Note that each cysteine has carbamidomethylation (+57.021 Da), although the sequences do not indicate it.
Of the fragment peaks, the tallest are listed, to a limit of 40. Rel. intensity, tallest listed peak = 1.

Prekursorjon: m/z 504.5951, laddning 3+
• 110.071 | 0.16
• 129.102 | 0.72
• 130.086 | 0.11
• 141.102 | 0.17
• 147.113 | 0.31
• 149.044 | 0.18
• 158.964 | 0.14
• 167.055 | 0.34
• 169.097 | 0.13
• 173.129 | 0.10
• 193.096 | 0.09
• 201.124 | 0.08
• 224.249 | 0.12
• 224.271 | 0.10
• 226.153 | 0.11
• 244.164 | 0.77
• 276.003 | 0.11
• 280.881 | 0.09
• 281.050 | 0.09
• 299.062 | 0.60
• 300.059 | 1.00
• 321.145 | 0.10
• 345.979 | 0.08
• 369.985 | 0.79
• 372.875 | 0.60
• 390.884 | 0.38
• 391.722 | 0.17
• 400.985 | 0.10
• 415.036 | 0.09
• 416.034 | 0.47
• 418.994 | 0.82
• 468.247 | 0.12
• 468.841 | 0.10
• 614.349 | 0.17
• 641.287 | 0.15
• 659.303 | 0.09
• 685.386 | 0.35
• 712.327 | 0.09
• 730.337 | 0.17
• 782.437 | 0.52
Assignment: KDEAAGSAPAEVAAPK
Estimated confidence: 0.90
Other candidates: none
Modifications: none
Elemental formula: C64H106N18O24
Calculated monoisotopic mass: 1510.7627 Da
Intensity explained: 36%
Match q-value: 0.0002
From protein: Phosphatidylinositol transfer protein SFH5 (BJF96_g8047, A0A2J8BV69)
Location: 92-107
Species: Verticillium dahliae
Residues the ladder does not order: K1-S7, E11-A14
Explained peaks:
147.113	y1 +K
244.164	y2 +P
614.349	y6
685.386	y7 +A
782.437	y8 +P
391.722	y8^2
659.303	b7
730.337	b8 +A
129.102	y1-H2O
130.086	y1-NH3
226.153	y2-H2O
641.287	b7-H2O
321.145	b7-H2O^2
712.327	b8-H2O
468.247	int(PAEVA)

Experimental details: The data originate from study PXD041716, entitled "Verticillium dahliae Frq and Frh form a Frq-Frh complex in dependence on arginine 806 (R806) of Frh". The sample material stems from Verticillium dahliae JR2. Digestion enzyme: trypsin. Acquired on Q Exactive HF. Fragment m/z values are singly charged equivalents where a charge could be assigned, and as recorded otherwise.